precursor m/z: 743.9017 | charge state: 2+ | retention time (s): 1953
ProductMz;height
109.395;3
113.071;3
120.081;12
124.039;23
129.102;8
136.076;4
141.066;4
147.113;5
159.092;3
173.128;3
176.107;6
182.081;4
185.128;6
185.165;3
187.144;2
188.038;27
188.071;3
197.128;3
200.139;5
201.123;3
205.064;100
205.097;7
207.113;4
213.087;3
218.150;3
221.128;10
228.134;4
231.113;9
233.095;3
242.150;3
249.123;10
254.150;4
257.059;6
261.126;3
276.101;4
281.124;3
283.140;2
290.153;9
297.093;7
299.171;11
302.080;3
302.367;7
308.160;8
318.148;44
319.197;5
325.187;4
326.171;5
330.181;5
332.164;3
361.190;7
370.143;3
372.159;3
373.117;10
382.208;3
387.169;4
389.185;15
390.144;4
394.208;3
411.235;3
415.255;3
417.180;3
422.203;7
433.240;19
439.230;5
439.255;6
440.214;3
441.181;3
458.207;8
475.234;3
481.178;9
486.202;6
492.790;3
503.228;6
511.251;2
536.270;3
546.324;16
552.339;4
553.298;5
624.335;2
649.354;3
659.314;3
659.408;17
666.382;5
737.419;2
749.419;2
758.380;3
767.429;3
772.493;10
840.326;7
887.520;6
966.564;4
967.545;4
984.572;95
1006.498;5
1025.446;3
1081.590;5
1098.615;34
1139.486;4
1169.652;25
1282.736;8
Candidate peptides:
* GM(+15.99)IANPDILLNTAK, 0.99
Formula: C64H111N17O21S | Backbone bonds with an ion: 12 of 13 | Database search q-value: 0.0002 | Observed mass: 1485.789 Da
Fragment annotation:
b2	205.06
y9	984.57
b3	318.15
y10	1098.62
y11	1169.65
y4	433.24
y6	659.41
y5	546.32
b4	389.19
IAN internal	299.17
y7	772.49
a3	290.15
y12	1282.74
y1-H2O	129.10
a4	361.19
IA internal	185.13
b5	503.23
y8	887.52
PDIL internal	439.26
b5-NH3	486.20
y2-H2O	200.14
PDI internal	326.17
b5-CH4SO	439.23
y1	147.11
y10-NH3	1081.59
PDILLN internal	666.38
y3	319.20
b2-CH4SO	141.07
b3-CH4SO	254.15
PDILL internal	552.34
b4-CH4SO	325.19
y9-H2O	966.56
y9-NH3	967.55
LN internal	228.13
y2	218.15
y9++	492.79
NPDI internal	440.21
M(+15.99)IA internal	332.16
PD internal	213.09
M(+15.99)I internal	261.13
a5	475.23
y2-NH3	201.12
ANP internal	283.14

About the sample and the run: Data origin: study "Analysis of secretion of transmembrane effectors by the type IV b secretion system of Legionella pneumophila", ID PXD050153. Sample from Legionella pneumophila. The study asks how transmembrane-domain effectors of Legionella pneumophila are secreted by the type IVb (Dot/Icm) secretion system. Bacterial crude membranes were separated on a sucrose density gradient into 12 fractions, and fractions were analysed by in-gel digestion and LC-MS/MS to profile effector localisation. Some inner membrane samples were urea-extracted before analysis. The sample was digested using trypsin. The peptide ions were fragmented by HCD; the mass spectrometer was Q Exactive.